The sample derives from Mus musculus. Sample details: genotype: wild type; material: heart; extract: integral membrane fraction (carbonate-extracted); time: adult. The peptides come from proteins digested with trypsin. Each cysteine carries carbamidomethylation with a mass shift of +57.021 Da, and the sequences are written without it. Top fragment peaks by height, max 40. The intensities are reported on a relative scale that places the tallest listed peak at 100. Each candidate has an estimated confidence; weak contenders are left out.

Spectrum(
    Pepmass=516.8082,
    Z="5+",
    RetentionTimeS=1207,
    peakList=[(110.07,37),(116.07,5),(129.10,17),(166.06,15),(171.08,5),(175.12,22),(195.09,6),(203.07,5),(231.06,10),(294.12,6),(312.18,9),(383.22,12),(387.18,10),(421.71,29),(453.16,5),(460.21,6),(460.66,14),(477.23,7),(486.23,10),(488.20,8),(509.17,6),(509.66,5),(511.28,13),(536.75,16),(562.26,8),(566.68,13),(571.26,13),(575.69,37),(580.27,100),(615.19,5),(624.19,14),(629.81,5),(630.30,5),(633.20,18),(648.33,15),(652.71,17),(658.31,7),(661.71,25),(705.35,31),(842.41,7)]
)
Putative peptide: (fo)-HQGHSDDDDDDGVSTEHGHQAHR (confidence 0.90)
Modified residues: formylation on the N-terminus
Chemical formula: C100H142N38O44
Theoretical neutral mass: 2579.0042 Da
Precursor error: +0.2 ppm
Share of listed intensity explained: 92%
Bond coverage: 17 of 22
Taxon: Mus musculus
Measured neutral mass: 2579.005 Da
Order not shown by the fragments: G3-H4, S5-D8
Ion assignments: immonium H (110.07), b1 (166.06), y1 (175.12), internal-GH (195.09), internal-SD (203.07), internal-DD (231.06), b2 (294.12), y2 (312.18), y3 (383.22), y10 3+ (387.18), y7 2+ (421.71), a4 (460.21), b8 2+ (460.66), y8-H2O 2+ (477.23), y8 2+ (486.23), b4 (488.20), b9-H2O 2+ (509.17), b9-NH3 2+ (509.66), y4 (511.28), y9 2+ (536.75), b10-H2O 2+ (566.68), y10-H2O 2+ (571.26), b10 2+ (575.69), y10 2+ (580.27), b11-H2O 2+ (624.19), y11 2+ (629.81), b11 2+ (633.20), y5 (648.33), b12-H2O 2+ (652.71), y12 2+ (658.31), b12 2+ (661.71), y6 (705.35), y7 (842.41)